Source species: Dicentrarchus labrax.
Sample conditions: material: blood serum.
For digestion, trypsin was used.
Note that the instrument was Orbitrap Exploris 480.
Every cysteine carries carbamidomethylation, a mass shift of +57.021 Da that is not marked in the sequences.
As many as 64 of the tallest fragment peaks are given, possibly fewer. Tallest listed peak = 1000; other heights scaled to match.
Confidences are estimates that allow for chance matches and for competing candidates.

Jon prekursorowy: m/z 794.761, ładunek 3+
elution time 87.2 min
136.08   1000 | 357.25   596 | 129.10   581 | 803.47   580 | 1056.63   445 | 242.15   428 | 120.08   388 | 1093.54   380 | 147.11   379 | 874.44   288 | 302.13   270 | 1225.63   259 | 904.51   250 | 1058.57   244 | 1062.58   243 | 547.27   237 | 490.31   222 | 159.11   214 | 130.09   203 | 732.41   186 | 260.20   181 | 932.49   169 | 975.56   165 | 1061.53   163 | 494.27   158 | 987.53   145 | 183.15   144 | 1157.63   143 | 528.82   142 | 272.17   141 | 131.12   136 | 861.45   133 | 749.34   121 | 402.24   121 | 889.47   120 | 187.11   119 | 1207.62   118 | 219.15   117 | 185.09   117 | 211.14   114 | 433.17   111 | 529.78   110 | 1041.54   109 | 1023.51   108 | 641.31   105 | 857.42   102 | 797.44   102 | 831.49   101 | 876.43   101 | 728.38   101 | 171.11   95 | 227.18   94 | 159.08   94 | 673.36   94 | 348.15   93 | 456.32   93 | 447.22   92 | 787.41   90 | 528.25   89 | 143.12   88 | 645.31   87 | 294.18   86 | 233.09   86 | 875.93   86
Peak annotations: {"147.11": "y1 +K", "260.20": "y2 +I", "357.25": "y3 +P", "456.32": "y4 +V", "803.47": "y7 +PSY", "402.24": "y7^2", "904.51": "y8 +T", "975.56": "y9 +A", "1062.58": "y10 +S", "242.15": "b2 +LQ", "874.44": "b8", "987.53": "b9 +I", "1058.57": "b10 +A", "1157.63": "b11 +V", "129.10": "y1-18", "130.09": "y1-17", "857.42": "b8-17", "1041.54": "b10-17", "143.12": "internal AV-28", "159.08": "internal SA", "171.11": "internal AV", "183.15": "internal PI-28", "185.09": "internal PS", "211.14": "internal PI", "447.22": "internal PSYV", "120.08": "imm. F", "136.08": "imm. Y"}
Suggested sequence: LQVGQFSNIAVYSATPSYVPIK
Estimated probability: 99%
Formula: C111H172N26O32
Monoisotopic mass: 2381.2631 Da
Bond coverage: 13 of 21
Neutral mass: 2381.261 Da
Order taken from the database: L1-Q2, V3-N8, P16-Y18
Probably mixed in: FVSPLYTTNMAVEAEGNAPVFK, charge 3, m/z 795.73; its peaks: y2 294.18, y4 490.31, y7 732.41, y9 932.49, b9 1023.51, y10 1061.53